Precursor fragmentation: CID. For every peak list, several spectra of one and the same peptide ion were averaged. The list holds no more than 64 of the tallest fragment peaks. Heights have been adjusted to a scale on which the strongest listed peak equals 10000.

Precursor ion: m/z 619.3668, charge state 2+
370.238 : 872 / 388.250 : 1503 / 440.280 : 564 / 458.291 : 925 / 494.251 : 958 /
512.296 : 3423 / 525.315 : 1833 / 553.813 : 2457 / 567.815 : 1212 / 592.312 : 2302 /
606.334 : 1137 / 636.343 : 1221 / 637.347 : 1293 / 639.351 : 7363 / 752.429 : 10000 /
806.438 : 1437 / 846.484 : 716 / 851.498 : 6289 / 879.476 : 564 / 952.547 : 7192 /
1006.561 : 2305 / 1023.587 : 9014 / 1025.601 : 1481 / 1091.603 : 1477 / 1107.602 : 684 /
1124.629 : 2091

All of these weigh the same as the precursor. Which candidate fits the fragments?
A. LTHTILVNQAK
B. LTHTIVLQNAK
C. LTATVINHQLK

LTATVINHQLK, candidate C.

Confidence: 0.99
Annotated peaks: 370.238 (y3-H2O) | 388.250 (y3) | 512.296 (y9^2) | 525.315 (y4) | 553.813 (y10-H2O^2) | 639.351 (y5) | 752.429 (y6) | 851.498 (y7) | 952.547 (y8) | 1006.561 (y9-NH3) | 1023.587 (y9) | 1091.603 (b10) | 1107.602 (y10-NH3) | 1124.629 (y10)